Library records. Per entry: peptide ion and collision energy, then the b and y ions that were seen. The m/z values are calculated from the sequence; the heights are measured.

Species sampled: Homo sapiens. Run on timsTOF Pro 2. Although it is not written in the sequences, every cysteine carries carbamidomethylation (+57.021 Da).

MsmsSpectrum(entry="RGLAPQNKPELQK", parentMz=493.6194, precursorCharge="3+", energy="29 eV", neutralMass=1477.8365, peak_list=[(388.255, 86, "y3"), (398.251, 100, "b4"), (481.780, 48, "b9^2"), (517.298, 46, "y4"), (614.351, 62, "y5"), (623.362, 48, "b6"), (633.364, 42, "y11^2"), (737.405, 68, "b7"), (742.446, 90, "y6"), (856.489, 12, "y7"), (865.500, 28, "b8")])

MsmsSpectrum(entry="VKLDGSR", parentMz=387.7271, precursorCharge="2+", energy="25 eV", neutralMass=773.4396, peak_list=[(228.171, 1, "b2"), (319.172, 47, "y3"), (341.255, 9, "b3"), (434.199, 35, "y4"), (547.283, 100, "y5"), (675.378, 9, "y6")])

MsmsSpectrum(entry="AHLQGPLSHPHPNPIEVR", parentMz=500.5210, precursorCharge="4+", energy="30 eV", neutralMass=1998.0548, peak_list=[(209.103, 88, "b2"), (274.187, 79, "y2"), (322.187, 62, "b3"), (403.230, 71, "y3"), (450.246, 38, "b4"), (507.267, 28, "b5"), (516.314, 26, "y4"), (588.307, 25, "b11^2"), (613.367, 100, "y5"), (717.404, 29, "b7")])